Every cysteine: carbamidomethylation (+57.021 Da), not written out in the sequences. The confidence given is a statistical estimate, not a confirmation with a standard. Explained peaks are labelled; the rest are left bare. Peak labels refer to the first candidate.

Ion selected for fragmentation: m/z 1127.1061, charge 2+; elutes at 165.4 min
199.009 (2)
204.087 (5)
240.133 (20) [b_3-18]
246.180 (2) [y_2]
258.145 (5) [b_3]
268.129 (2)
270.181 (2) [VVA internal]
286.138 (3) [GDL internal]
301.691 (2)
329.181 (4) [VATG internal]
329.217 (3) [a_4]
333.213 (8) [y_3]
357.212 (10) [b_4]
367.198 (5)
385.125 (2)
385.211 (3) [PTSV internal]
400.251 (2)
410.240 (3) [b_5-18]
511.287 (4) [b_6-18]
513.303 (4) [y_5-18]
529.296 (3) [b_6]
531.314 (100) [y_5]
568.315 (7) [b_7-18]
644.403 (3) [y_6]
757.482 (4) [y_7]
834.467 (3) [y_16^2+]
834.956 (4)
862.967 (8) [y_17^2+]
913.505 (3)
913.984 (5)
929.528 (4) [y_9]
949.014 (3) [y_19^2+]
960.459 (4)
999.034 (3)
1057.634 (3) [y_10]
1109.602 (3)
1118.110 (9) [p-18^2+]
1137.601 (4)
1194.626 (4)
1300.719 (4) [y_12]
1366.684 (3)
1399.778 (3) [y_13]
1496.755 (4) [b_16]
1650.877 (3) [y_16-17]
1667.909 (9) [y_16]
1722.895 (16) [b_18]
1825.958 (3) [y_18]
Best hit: GTVVATGPGNVNEKGDLIPTSVK [near certain, 99%]
PTMs: none
Elemental formula: C97H165N27O34
Calculated monoisotopic mass: 2252.2012 Da
Intensity explained: 83%
Backbone bonds with an ion: 14 of 22
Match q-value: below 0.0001
Source protein: 10 kDa heat shock protein, mitochondrial (TRIADDRAFT_37293, B3RR12)
Residues: 42-64
Order not shown by the fragments: G1-V3, P8-N10, N12-E13, G15-D16, P19-T20, V22-K23

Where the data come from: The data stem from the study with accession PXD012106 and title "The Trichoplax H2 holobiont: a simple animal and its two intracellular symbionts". Sample species: Trichoplax sp. H2. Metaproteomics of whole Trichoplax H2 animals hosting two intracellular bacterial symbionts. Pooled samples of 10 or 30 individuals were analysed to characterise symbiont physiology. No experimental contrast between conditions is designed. Experimental condition: material: whole animals. Digestion: trypsin. Instrument = Q Exactive; fragmentation = HCD.